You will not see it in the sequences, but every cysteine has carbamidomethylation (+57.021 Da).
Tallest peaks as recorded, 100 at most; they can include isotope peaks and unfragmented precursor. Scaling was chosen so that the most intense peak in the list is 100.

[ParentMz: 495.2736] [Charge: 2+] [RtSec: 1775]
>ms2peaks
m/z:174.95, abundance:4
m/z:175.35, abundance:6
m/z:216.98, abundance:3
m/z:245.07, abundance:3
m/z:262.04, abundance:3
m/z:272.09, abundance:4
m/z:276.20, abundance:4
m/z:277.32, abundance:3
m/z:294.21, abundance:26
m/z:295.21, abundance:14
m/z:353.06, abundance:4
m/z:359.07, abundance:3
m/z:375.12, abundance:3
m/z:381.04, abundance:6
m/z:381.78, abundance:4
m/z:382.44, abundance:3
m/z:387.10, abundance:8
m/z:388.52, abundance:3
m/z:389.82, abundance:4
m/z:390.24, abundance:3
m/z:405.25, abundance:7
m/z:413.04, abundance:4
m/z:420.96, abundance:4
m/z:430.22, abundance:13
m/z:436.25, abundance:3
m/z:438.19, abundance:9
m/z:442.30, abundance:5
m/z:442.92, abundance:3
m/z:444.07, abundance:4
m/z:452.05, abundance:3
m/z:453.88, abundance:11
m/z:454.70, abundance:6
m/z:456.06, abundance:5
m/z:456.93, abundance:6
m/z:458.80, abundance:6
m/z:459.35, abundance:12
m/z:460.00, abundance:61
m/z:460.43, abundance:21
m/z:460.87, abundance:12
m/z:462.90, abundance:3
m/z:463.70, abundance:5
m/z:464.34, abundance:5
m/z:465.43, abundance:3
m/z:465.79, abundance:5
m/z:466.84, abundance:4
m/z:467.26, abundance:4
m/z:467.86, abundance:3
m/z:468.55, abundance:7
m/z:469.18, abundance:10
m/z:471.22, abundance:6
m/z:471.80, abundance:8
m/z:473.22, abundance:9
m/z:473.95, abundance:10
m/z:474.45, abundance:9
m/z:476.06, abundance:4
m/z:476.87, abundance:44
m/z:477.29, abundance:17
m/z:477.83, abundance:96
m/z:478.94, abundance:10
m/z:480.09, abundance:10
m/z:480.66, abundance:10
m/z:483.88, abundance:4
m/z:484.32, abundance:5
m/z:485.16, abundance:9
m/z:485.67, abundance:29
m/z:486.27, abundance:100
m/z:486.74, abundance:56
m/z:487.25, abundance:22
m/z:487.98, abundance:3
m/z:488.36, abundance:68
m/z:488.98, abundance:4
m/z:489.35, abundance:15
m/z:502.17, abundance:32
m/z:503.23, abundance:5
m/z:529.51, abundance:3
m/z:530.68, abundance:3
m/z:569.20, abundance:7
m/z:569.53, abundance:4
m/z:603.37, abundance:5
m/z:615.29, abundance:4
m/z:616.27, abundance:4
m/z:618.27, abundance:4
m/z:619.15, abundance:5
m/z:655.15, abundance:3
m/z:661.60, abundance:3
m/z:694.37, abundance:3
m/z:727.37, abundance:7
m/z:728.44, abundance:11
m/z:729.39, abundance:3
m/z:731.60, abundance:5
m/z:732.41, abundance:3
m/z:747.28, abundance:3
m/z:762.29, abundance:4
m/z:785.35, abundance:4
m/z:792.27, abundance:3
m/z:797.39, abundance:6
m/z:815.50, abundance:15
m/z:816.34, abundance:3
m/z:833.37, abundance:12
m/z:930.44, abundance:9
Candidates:
1. RTEDLLSR, 99%
Calculated mass: 988.5302 Da
Precursor error: +2.5 ppm
Observed mass: 988.533 Da
Residues the ladder does not order: T2-E3
Annotation:
484.32 → b4-H2O
485.16 → b4-NH3
486.27 → p-H2O²⁺
488.36 → y4
502.17 → b4
503.23 → b4 13C
603.37 → y5
615.29 → b5
728.44 → b6
729.39 → b6 13C
815.50 → b7
816.34 → b7 13C
833.37 → y7

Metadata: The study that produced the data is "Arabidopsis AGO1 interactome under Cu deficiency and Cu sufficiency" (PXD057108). Sample from Arabidopsis thaliana. Sample conditions: strain: Col-0; material: seedlings; time: 12 days growth; extract: Strep-Tactin affinity purification of TST-AGO1 complexes. The digest was prepared with trypsin. Spectra were acquired by CID fragmentation; the instrument was Orbitrap Fusion. Fragment tolerance: 0.5 m/z.